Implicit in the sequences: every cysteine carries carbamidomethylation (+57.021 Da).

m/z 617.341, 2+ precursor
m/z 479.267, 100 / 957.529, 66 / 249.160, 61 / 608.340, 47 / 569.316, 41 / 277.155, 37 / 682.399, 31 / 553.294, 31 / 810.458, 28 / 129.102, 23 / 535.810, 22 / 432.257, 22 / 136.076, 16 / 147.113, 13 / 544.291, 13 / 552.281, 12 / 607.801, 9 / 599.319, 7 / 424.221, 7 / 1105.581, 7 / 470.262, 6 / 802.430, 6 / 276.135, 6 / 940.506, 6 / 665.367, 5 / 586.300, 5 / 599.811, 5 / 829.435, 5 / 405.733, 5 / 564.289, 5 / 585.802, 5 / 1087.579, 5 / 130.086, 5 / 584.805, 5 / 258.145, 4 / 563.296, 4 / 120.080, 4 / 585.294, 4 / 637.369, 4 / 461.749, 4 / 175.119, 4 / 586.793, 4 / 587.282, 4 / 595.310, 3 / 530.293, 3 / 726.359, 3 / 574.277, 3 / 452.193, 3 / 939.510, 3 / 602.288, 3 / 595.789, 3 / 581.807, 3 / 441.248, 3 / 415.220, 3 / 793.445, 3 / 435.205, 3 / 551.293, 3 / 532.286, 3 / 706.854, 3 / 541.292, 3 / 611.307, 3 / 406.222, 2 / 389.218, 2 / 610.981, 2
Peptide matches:
#1 YIFQLHREK (confident, 99%)
Modifications: none; Theoretical neutral mass: 1232.6666 Da
Assigned peaks:
  120.080 immonium F
  129.102 y1-18
  130.086 y1-17
  136.076 immonium Y
  147.113 y1
  249.160 a2
  258.145 y2-18
  276.135 internal-FQ
  277.155 b2
  389.218 internal-IFQ
  405.733 y6^2
  424.221 b3
  432.257 y3
  470.262 y7-18^2
  479.267 y7^2
  535.810 y8^2
  544.291 b8^2
  552.281 b4
  569.316 y4
  608.340 p-18^2
  637.369 a5
  665.367 b5
  682.399 y5
  802.430 b6
  810.458 y6
  939.510 y7-18
  957.529 y7
  1087.579 b8

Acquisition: The sample: run type: standard. Fragmentation technique: HCD. The peptides are synthetic standards.